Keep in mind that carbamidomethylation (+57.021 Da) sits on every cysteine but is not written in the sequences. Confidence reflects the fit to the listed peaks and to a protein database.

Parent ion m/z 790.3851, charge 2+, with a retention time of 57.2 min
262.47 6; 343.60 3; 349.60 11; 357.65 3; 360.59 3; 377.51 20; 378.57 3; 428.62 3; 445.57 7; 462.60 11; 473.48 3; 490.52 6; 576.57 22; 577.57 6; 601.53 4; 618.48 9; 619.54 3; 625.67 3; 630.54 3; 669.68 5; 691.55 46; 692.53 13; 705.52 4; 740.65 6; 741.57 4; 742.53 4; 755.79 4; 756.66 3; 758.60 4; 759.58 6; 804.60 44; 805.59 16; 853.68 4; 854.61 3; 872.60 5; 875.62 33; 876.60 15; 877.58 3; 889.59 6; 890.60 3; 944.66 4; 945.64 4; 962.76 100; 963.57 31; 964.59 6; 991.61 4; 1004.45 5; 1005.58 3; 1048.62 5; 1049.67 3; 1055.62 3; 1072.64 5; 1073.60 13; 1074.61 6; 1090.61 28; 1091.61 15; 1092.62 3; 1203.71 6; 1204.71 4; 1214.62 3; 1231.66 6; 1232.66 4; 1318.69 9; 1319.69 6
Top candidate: FNDLQSALDNLSSR
Confidence in the match: 99%
PTMs: none | Elemental formula: C66H106N20O25 | Theoretical neutral mass: 1578.7638 Da | Precursor error: -5.2 ppm | Explained intensity: 78% | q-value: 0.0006 | Protein: Conserved protein with NAD(P)-binding Rossmann-fold domain (yfcH, Q88PV5) | Residues: 287-300
Peak identities:
- 962.76: y9
- 691.55: y6
- 804.60: y7
- 875.62: y8
- 963.57: y9 iso1
- 1090.61: y10
- 576.57: y5
- 377.51: b3
- 805.59: y7 iso1
- 1091.61: y10 iso1
- 876.60: y8 iso1
- 692.53: y6 iso1
- 1073.60: y10-NH3
- 349.60: y3
- 462.60: y4
- 618.48: b5
- 1318.69: y12 or b12
- 490.52: b4
- 577.57: y5 iso1
- 759.58: b7-NH3
- 1074.61: y10-NH3 iso1
- 889.59: b8
- 872.60: b8-NH3
- 758.60: b7-H2O
- 944.66: y9-H2O
- 601.53: b5-NH3
- 705.52: b6
- 890.60: b8 iso1
- 619.54: b5 iso1
- 378.57: b3 iso1
- 473.48: b4-NH3

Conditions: The sample analysed here came from Pseudomonas putida KT2440. Sample conditions: strain: KT2440; material: PHA granules; medium: M63 nitrogen-limited minimal medium with 15 mM sodium octanoate; time: 24 hours; extract: sucrose gradient granule isolation. Digestion of the proteins employed trypsin. Instrument: LTQ Orbitrap Velos, CID. The fragment scans are low resolution (about ±0.5 m/z).